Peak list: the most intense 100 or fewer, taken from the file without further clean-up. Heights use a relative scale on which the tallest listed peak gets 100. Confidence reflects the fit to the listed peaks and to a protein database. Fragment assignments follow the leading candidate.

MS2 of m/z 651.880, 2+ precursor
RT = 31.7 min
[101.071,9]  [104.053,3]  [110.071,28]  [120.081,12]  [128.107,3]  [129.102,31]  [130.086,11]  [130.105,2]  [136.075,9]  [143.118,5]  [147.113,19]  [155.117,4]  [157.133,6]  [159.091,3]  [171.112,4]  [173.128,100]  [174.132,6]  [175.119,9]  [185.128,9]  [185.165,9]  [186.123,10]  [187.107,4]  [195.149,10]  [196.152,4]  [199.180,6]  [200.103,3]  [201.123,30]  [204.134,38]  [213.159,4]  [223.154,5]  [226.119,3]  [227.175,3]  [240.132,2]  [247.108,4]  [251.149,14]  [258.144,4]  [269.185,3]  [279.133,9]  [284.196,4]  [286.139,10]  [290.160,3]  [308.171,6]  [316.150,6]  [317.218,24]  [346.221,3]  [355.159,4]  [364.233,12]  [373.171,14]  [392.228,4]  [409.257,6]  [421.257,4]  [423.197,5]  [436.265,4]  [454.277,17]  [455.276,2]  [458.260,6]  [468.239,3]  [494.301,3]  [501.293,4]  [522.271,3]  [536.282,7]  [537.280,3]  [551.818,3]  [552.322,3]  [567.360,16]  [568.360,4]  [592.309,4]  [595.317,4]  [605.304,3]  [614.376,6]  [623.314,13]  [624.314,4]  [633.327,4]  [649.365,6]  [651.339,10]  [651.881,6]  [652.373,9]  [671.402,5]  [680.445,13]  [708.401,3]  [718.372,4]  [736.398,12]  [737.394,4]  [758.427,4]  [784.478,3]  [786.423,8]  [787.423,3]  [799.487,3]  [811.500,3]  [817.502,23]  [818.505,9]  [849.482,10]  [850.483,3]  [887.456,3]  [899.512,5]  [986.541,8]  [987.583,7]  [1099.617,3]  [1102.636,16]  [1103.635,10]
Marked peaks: 147.113 y(1) +K; 204.134 y(2) +G; 317.218 y(3) +L; 454.277 y(4) +H; 567.360 y(5) +I; 680.445 y(6) +I; 817.502 y(7) +H; 409.257 y(7)^2+; 1102.636 y(10) +DGI; 551.818 y(10)^2+; 201.123 b(2) +TV; 316.150 b(3) +D; 373.171 b(4) +G; 623.314 b(6) +IH; 736.398 b(7) +I; 849.482 b(8) +I; 986.541 b(9) +H; 1099.617 b(10) +L; 129.102 y(1)-18; 130.086 y(1)-17; 186.123 y(2)-18; 187.107 y(2)-17; 436.265 y(4)-18; 355.159 b(4)-18; 605.304 b(6)-18; 173.128 a(2); 595.317 a(6); 708.401 a(7); 651.881 prec^2+; 143.118 int(GI-28); 171.112 int(GI); 199.180 int(II-28); 223.154 int(IH-28); 227.175 int(II); 251.149 int(IH); 286.139 int(DGI); 308.171 int(GIH); 364.233 int(IHI); 421.257 int(GIHI); 423.197 int(DGIH); 501.293 int(HIIH); 110.071 imm(H); 130.105 y(1)-18 isotope; 174.132 a(2) isotope; 455.276 y(4) isotope; 552.322 y(10)^2+ isotope; 568.360 y(5) isotope; 624.314 b(6) isotope; 818.505 y(7) isotope; 850.483 b(8) isotope; 1103.635 y(10) isotope
Peptide matches:
- TVDGIHIIHLGK | 0.99
PTMs: none
Elemental formula: C59H99N17O16
Monoisotopic mass: 1301.7456 Da
Intensity explained: 71%
Bonds covered: 10 of 11
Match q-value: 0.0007
Observed mass: 1301.745 Da
Order not fixed by the main ion series: T1-V2

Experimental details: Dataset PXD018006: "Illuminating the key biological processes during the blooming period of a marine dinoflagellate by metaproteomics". The sample material stems from Prorocentrum donghaiense. Peptides were generated by digestion with trypsin. The instrument in this experiment was Q Exactive HF; ions were fragmented by HCD.